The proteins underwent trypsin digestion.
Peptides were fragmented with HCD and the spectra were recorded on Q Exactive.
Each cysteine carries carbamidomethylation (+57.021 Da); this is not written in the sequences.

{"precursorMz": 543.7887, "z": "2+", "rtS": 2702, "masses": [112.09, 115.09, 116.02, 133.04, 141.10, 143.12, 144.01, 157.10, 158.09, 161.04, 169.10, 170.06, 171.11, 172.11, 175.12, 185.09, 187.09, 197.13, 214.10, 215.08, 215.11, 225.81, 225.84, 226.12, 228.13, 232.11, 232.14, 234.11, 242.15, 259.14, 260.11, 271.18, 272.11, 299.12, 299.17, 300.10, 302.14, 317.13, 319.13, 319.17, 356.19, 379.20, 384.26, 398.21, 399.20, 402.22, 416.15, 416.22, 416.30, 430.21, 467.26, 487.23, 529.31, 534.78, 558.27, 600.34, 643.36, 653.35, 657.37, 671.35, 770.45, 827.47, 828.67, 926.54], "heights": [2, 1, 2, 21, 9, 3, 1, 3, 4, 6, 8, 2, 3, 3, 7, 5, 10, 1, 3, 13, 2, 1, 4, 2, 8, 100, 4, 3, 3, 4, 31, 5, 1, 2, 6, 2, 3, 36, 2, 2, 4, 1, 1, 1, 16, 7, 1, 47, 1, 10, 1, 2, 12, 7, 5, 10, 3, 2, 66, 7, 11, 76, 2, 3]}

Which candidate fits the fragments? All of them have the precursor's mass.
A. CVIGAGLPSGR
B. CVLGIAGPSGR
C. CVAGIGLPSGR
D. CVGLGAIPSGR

Option D. Counting the matched b and y ions gives 12 for A, 10 for B, 10 for C and 16 for D.

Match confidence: 99%
Ions assigned: imm. R-NH3 at 112.09; a1 at 133.04; internal GL-CO at 143.12; internal VG at 157.10; y1-NH3 at 158.09; internal GL at 171.11; y1 at 175.12; internal PS at 185.09; y2-NH3 at 215.11; internal GLG at 228.13; a2 at 232.11; y2 at 232.14; internal LGA at 242.15; b2 at 260.11; b3-H2O at 299.12; internal GLGA at 299.17; y3-NH3 at 302.14; b3 at 317.13; y3 at 319.17; y4-H2O at 398.21; y4-NH3 at 399.20; a4 at 402.22; y4 at 416.22; b4 at 430.21; b5 at 487.23; y5 at 529.31; precursor-H2O^2 at 534.78; b6 at 558.27; y6 at 600.34; a7 at 643.36; b7-H2O at 653.35; y7 at 657.37; b7 at 671.35; y8 at 770.45; y9 at 827.47; y10 at 926.54